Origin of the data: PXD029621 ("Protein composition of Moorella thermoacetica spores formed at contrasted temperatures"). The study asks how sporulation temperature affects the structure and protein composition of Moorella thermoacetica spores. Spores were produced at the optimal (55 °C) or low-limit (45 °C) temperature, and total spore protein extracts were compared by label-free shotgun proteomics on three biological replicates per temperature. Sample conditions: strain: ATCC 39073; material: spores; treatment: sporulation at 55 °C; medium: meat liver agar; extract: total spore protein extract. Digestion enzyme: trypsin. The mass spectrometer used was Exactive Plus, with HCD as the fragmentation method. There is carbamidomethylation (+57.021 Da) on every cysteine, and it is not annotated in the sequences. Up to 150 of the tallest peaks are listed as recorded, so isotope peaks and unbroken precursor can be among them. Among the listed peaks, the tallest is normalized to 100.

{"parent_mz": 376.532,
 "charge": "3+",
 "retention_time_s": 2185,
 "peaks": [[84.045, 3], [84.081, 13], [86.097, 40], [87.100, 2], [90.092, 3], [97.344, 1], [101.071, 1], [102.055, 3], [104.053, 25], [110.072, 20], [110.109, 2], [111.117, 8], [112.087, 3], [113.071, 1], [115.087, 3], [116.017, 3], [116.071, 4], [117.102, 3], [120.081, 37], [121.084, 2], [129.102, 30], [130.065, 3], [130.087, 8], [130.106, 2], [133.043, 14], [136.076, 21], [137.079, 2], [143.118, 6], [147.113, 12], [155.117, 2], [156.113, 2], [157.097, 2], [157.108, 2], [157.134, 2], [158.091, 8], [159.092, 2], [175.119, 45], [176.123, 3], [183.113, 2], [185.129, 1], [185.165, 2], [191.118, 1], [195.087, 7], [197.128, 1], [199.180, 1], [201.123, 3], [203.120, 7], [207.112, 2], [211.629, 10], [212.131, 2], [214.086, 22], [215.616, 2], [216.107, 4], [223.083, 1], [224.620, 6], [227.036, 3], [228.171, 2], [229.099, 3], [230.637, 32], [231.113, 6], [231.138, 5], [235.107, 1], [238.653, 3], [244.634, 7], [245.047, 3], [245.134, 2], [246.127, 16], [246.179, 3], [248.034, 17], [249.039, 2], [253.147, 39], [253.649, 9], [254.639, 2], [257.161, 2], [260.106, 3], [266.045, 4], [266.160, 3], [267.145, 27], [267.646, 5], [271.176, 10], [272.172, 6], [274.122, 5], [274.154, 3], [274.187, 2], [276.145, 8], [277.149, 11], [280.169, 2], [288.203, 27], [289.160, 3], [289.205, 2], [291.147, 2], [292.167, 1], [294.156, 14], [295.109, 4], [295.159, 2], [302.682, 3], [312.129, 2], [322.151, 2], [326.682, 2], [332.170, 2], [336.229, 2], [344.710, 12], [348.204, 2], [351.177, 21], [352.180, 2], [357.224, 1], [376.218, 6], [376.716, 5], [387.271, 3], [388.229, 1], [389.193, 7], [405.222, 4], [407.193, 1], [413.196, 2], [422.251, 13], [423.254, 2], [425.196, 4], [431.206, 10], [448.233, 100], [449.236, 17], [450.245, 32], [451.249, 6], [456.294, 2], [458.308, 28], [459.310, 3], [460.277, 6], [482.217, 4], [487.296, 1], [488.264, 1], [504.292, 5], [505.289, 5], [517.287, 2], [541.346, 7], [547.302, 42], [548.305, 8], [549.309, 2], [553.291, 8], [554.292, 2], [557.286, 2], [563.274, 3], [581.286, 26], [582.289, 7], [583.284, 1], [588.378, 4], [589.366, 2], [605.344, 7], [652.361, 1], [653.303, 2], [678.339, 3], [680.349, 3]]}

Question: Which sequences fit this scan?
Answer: GVHGVMVCLR
Probability correct: 99%

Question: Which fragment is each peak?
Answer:
175.119 → y1 +R
288.203 → y2 +L
448.233 → y3 +C
224.620 → y3++
547.302 → y4 +V
274.154 → y4++
678.339 → y5 +M
157.097 → b2 +GV
294.156 → b3 +H
351.177 → b4 +G
450.245 → b5 +V
581.286 → b6 +M
291.147 → b6++
680.349 → b7 +V
157.108 → y1-H2O
158.091 → y1-NH3
271.176 → y2-NH3
431.206 → y3-NH3
216.107 → y3-NH3++
276.145 → b3-H2O
563.274 → b6-H2O
129.102 → a2
266.160 → a3
422.251 → a5
553.291 → a6
652.361 → a7
195.087 → int. HG
246.127 → int. CL-CO
260.106 → int. VC
274.122 → int. CL
425.196 → int. HGVM
86.097 → imm. L/I
104.053 → imm. M
110.072 → imm. H
112.087 → imm. R-NH3
133.043 → imm. C(cam)
87.100 → imm. L/I isotope
130.106 → a2 isotope
176.123 → y1 isotope
289.205 → y2 isotope
295.159 → b3 isotope
352.180 → b4 isotope
423.254 → a5 isotope
449.236 → y3 isotope
451.249 → b5 isotope
548.305 → y4 isotope
549.309 → y4 2nd isotope
554.292 → a6 isotope
582.289 → b6 isotope

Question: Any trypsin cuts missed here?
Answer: There are none.

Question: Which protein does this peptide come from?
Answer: ATP-dependent 6-phosphofructokinase (pfkA, Q2RHQ0), residues 313 to 322 (not unique: other genes encoding it, 2).

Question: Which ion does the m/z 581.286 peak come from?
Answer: m/z 581.286 = b6; the first 6 residues (GVHGVM), charge 1+.